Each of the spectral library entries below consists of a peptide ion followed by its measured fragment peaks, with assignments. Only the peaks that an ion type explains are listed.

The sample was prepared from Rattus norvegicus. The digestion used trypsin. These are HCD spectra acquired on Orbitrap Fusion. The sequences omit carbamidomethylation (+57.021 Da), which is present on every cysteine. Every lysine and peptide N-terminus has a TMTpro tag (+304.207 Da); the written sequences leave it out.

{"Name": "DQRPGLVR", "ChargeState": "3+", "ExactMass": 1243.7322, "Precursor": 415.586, "mass_to_charge": [155.082, 158.093, 175.119, 257.161, 268.166, 271.177, 274.188, 285.167, 305.215, 367.234, 404.744, 413.257, 420.242, 429.742, 439.242, 444.294, 524.319, 541.347, 680.422, 808.480], "RelativeIntensity": [14, 17, 83, 10, 16, 17, 6, 11, 6, 5, 8, 73, 62, 5, 4, 17, 6, 100, 6, 6], "ion": ["internal-PG", "y1-NH3", "y1", "y2-NH3", "internal-PGL", "y5 2+", "y2", "internal-QR", "whole tag", "internal-PGLV", "y7-NH3 2+", "y7 2+", "b1", "b5 2+", "internal-QRPG", "y4", "y5-NH3", "y5", "y6-NH3", "y7-NH3"]}
Match confidence: firm, 99%

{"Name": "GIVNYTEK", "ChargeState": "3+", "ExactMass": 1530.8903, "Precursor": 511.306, "mass_to_charge": [136.076, 305.215, 362.236, 447.326, 451.321, 475.321, 574.389, 580.364, 681.412, 688.431], "RelativeIntensity": [100, 10, 39, 11, 42, 91, 36, 34, 11, 54], "ion": ["immonium Y", "whole tag", "b1", "a2", "y1", "b2", "b3", "y2", "y3", "b4"]}
Match confidence: firm, 99%

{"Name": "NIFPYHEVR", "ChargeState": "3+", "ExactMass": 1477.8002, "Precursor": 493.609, "mass_to_charge": [120.081, 136.076, 158.093, 175.119, 239.114, 249.098, 267.109, 270.648, 274.188, 301.130, 305.215, 348.167, 366.178, 391.263, 398.183, 403.230, 419.258, 430.173, 504.347, 523.263, 527.225, 532.342, 540.290, 651.415, 679.411, 703.353, 783.378, 800.406], "RelativeIntensity": [100, 1, 3, 15, 2, 1, 8, 6, 17, 8, 4, 5, 3, 6, 5, 7, 91, 5, 21, 4, 5, 38, 13, 1, 6, 11, 4, 26], "ion": ["immonium F", "immonium Y", "y1-NH3", "y1", "internal-HE-CO", "internal-HE-H2O", "internal-HE", "y4 2+", "y2", "internal-YH", "whole tag", "internal-HEV-H2O", "internal-HEV", "a1", "internal-PYH", "y3", "b1", "internal-YHE", "a2", "y4-NH3", "internal-PYHE", "b2", "y4", "a3", "b3", "y5", "y6-NH3", "y6"]}
Match confidence: firm, 99%

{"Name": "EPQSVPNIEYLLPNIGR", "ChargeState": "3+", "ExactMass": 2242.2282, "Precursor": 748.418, "mass_to_charge": [136.076, 158.093, 175.119, 184.109, 212.103, 226.119, 232.141, 305.215, 325.188, 345.225, 406.198, 406.262, 434.258, 454.230, 531.312, 539.295, 556.322, 631.375, 659.370, 669.406, 728.391, 746.402, 782.490, 817.475, 827.461, 845.470, 945.553, 1074.594, 1187.677, 1398.774], "RelativeIntensity": [7, 5, 10, 12, 94, 10, 7, 6, 31, 5, 6, 11, 100, 16, 5, 9, 52, 6, 20, 24, 33, 32, 22, 9, 12, 30, 27, 20, 6, 13], "ion": ["immonium Y", "y1-NH3", "y1", "internal-PN-CO", "internal-PN", "internal-PQ", "y2", "whole tag", "internal-PNI", "y3", "internal-IEY", "a1", "b1", "internal-PNIE", "b2", "y5-NH3", "y5", "a3", "b3", "y6", "b4-H2O", "b4", "y7", "a5", "b5-H2O", "b5", "y8", "y9", "y10", "y12"]}
Match confidence: firm, 99%

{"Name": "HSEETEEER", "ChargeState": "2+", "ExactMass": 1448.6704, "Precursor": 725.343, "mass_to_charge": [158.093, 175.119, 304.162, 394.199, 414.279, 433.205, 435.718, 442.274, 500.240, 658.350, 663.296, 792.337, 870.431, 1008.413], "RelativeIntensity": [29, 100, 74, 10, 28, 43, 26, 43, 8, 9, 35, 31, 10, 41], "ion": ["y1-NH3", "y1", "y2", "b4 2+", "a1", "y3", "b5-H2O 2+", "b1", "b6-H2O 2+", "b3", "y5", "y6", "b5-H2O", "y8"]}
Match confidence: firm, 99%

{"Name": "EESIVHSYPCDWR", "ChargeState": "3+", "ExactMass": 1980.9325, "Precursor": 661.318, "mass_to_charge": [136.076, 158.093, 159.092, 175.119, 225.099, 230.096, 237.135, 258.091, 302.114, 305.215, 344.172, 361.199, 373.118, 406.263, 434.258, 500.276, 534.786, 563.300, 622.338, 632.322, 650.333, 716.282, 733.310, 735.423, 745.405, 763.418, 862.485, 896.375, 983.404, 1120.463], "RelativeIntensity": [8, 3, 7, 22, 13, 3, 4, 4, 3, 8, 4, 100, 9, 7, 15, 4, 3, 19, 8, 15, 54, 4, 25, 13, 9, 33, 31, 9, 21, 8], "ion": ["immonium Y", "y1-NH3", "immonium W", "y1", "internal-HS", "internal-PC-CO", "internal-VH", "internal-PC", "internal-DW", "whole tag", "y2-NH3", "y2", "internal-PCD", "a1", "b1", "b6 2+", "b7-H2O 2+", "b2", "a3", "b3-H2O", "b3", "y5-NH3", "y5", "a4", "b4-H2O", "b4", "b5", "y6", "y7", "y8"]}
Match confidence: firm, 99%